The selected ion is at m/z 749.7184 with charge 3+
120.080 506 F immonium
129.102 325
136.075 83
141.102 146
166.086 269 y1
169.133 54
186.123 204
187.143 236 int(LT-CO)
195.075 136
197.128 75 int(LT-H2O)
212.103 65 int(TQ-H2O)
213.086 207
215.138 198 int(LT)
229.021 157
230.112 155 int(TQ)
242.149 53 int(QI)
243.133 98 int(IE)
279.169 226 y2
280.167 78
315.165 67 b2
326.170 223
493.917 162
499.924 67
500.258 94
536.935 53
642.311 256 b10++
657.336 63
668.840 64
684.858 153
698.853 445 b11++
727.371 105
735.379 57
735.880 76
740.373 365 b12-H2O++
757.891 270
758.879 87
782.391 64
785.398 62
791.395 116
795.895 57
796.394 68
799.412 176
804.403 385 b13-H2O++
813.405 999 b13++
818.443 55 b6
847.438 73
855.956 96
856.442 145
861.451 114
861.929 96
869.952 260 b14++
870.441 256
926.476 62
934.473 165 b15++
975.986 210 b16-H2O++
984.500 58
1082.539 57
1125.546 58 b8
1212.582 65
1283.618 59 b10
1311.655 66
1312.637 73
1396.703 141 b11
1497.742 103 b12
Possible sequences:
  K[+57.0215]EVFTRFC[+57.0215]TGLTQIETLF: 35%
  [+57.0215]-KEVFTRFC[+57.0215]TGLTQIETLF: 30%
  KE[+57.0215]VFTRFC[+57.0215]TGLTQIETLF: 20%
Positional isomers that this scan does not fully resolve.

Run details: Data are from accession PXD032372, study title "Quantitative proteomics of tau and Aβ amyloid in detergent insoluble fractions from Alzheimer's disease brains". The specimen is from Homo sapiens. Protease used: Lys-N. MS/MS on Orbitrap Eclipse, fragmentation by HCD.